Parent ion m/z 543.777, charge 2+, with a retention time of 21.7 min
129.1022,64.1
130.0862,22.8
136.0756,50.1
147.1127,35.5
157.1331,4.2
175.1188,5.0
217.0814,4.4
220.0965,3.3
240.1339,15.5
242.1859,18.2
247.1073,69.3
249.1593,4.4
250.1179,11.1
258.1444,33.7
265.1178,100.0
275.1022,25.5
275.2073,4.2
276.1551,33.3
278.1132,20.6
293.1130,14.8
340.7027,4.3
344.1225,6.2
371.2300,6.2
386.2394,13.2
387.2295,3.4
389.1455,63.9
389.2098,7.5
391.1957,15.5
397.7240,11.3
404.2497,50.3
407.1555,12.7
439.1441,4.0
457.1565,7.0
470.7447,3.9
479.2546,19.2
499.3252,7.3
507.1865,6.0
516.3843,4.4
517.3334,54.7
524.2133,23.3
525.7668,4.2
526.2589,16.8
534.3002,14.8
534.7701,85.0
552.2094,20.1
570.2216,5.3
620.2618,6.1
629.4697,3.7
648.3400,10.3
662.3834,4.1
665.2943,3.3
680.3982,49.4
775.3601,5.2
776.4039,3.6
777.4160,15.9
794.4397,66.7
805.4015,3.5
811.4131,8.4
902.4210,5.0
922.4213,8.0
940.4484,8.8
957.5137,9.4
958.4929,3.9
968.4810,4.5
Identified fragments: y1 147.1127; y2 276.1551; y3 404.2497; y4 517.3334; y5 680.3982; y5++ 340.7027; y6 794.4397; y6++ 397.7240; y7++ 479.2546; b2 293.1130; b3 407.1555; b4 570.2216; b7 940.4484; y1-H2O 129.1022; y1-NH3 130.0862; y2-H2O 258.1444; y3-H2O 386.2394; y4-H2O 499.3252; y5-H2O 662.3834; y6-NH3 777.4160; y6-NH3++ 389.2098; y7-NH3++ 470.7447; b2-H2O 275.1022; b3-H2O 389.1455; b4-H2O 552.2094; b5-H2O 665.2943; a2 265.1178; precursor-H2O++ 534.7701; int. LK 242.1859; int. YN-CO 250.1179; int. YN 278.1132; int. LKE 371.2300; int. NYL 391.1957; Imm-Y 136.0756
Candidate peptides:
1. EYNYLKEK (confident, 99%)
Mods: none
Formula: C50H75N11O16
Measured neutral mass: 1085.539 Da
Residues whose order the peaks leave open: none

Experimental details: Sample details: run type: standard. Fragmentation | HCD. The peptides are synthetic standards.